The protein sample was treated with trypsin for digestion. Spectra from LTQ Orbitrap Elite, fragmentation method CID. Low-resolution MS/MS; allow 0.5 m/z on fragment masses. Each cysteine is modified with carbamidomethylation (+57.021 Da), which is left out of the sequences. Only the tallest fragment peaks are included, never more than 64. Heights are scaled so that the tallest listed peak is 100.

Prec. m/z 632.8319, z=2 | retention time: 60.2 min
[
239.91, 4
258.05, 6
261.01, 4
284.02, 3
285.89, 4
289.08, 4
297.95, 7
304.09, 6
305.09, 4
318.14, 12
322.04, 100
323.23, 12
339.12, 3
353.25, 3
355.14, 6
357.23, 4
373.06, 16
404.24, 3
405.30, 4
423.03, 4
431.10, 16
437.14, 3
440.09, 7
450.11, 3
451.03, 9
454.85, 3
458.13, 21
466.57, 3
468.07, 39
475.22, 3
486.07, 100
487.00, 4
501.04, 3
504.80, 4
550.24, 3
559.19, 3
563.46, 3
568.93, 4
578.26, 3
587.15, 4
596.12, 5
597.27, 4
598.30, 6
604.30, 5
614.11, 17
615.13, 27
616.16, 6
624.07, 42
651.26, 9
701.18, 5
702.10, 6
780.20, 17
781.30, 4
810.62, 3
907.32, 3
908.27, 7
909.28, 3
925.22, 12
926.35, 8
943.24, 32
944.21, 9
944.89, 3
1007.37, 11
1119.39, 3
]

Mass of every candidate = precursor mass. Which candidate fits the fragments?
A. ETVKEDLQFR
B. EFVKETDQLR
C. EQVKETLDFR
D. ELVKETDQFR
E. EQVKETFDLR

The answer is C. Matched ions (b and y): 9 for A, 0 for B, 12 for C, 3 for D and 9 for E.

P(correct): 99%
Fragment matches:
  239.91 b2-H2O
  258.05 b2
  304.09 y2-H2O
  322.04 y2
  339.12 b3-H2O
  437.14 y3
  468.07 b4-NH3
  550.24 y4
  596.12 b5-H2O
  614.11 b5
  624.07 prec-H2O++
  651.26 y5
  780.20 y6
  781.30 y6 13C
  908.27 y7
  909.28 y7 13C
  925.22 b8-H2O
  926.35 b8-H2O 13C
  943.24 b8
  944.21 b8 13C
  1007.37 y8